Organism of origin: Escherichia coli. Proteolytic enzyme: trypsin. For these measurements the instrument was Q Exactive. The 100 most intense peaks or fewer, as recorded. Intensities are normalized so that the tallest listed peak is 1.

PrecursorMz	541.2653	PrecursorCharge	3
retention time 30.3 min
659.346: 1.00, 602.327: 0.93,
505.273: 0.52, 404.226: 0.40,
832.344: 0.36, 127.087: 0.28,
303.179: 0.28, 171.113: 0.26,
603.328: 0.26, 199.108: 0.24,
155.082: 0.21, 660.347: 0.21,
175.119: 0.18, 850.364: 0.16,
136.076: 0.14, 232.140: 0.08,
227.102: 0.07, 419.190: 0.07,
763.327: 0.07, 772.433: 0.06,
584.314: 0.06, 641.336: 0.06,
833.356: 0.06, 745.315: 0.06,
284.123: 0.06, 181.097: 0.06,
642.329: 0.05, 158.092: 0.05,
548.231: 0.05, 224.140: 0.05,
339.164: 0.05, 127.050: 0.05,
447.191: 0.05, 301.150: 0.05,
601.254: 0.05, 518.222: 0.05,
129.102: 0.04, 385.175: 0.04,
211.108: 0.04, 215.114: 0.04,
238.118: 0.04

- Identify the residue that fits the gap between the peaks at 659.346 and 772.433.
  The spacing comes out at 113.087. That corresponds to leucine or isoleucine (L/I), residue mass 113.084.

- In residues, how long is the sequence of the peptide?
  17 residues.

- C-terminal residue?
  R (arginine).

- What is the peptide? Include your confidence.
  TPEGYASGSLGPTTAGR - 98%

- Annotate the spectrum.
  127.087 (internal GP-28), 136.076 (immonium Y), 155.082 (internal GP), 158.092 (y1-17), 171.113 (a2), 175.119 (y1), 181.097 (b2-18), 199.108 (b2), 215.114 (y2-17), 227.102 (internal PE), 232.140 (y2), 284.123 (internal PEG), 303.179 (y3), 385.175 (b4), 404.226 (y4), 447.191 (internal PEGY), 505.273 (y5), 518.222 (internal PEGYA), 548.231 (b5), 584.314 (y6-18), 602.327 (y6), 603.328 (y6 M+1), 641.336 (y7-18), 642.329 (y7-17), 659.346 (y7), 660.347 (y7 M+1), 745.315 (b8-18), 763.327 (b8), 772.433 (y8), 832.344 (b9-18), 850.364 (b9)

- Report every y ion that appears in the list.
  y1, y2, y3, y4, y5, y6, y7 and y8.